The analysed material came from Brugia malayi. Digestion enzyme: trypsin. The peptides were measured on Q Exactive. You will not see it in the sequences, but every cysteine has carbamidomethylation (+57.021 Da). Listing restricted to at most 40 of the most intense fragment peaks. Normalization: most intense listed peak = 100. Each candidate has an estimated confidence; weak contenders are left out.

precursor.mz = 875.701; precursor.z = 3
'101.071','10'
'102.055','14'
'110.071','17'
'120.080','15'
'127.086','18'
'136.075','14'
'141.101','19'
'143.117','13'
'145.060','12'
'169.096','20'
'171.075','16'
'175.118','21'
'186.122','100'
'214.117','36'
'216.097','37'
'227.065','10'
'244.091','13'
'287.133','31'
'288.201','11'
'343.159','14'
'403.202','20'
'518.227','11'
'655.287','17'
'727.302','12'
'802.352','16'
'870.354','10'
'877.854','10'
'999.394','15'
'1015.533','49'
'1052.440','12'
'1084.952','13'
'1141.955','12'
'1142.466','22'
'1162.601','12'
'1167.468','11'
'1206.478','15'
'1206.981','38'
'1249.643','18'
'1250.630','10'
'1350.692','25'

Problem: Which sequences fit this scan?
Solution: NVEDGLNEWDGTQN[Deamidated]SYFHDNNR, 0.98

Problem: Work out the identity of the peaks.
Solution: 101.071: Q immonium, 102.055: E immonium, 110.071: H immonium, 120.080: F immonium, 136.075: Y immonium, 175.118: y1, 186.122: a2, 214.117: b2, 216.097: int NE-CO, 244.091: int NE, 287.133: int GTQ, 343.159: b3, 403.202: y3, 518.227: y4, 655.287: y5, 727.302: y12(2+), 802.352: y6, 877.854: y14(2+), 999.394: y16(2+), 1052.440: y8, 1141.955: y19(2+), 1142.466: y19(2+)+i, 1167.468: y9, 1206.478: y20(2+), 1206.981: y20(2+)+i

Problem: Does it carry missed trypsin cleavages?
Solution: Zero missed sites.

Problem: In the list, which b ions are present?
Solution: b2 and b3.